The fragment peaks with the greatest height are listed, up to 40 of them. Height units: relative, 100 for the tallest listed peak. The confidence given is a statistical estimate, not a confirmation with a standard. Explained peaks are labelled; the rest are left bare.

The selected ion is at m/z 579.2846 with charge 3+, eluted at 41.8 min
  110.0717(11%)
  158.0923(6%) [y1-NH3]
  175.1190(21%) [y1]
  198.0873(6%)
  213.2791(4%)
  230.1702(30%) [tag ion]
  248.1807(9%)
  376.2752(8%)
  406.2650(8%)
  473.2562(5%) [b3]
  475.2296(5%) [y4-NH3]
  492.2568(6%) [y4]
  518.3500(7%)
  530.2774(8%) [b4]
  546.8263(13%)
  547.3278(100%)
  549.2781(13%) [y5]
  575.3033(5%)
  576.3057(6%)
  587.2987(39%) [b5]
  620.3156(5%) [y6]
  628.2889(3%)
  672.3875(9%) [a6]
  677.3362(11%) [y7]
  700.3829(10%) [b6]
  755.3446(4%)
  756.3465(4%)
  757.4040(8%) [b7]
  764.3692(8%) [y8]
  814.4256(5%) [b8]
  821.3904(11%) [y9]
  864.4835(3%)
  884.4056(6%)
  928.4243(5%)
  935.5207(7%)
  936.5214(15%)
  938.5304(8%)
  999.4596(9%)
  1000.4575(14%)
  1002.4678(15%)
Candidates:
1. [TMT6plex]-DGAGGLGGTGSGAGPGYR, 99%
PTMs: a TMT 6/10/11-plex tag on the N-terminus | Intensity explained: 42% | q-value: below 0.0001 | Source protein: Immunoglobulin-like and fibronectin type III domain-containing protein 1 (A0A5F5PZP4) | Stretches of unproven order: D1-A3, P15-Y17

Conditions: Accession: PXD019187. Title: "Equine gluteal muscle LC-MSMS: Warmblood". In terms of species, the sample is from Equus caballus. Sample conditions: strain: Warmblood; material: gluteus medius muscle; mixed groups: myofibrillar myopathy and control horses in one TMT10 set; extract: RIPA buffer protein extract, tryptic peptides. Proteins were proteolysed with trypsin. Source instrument: Q Exactive HF.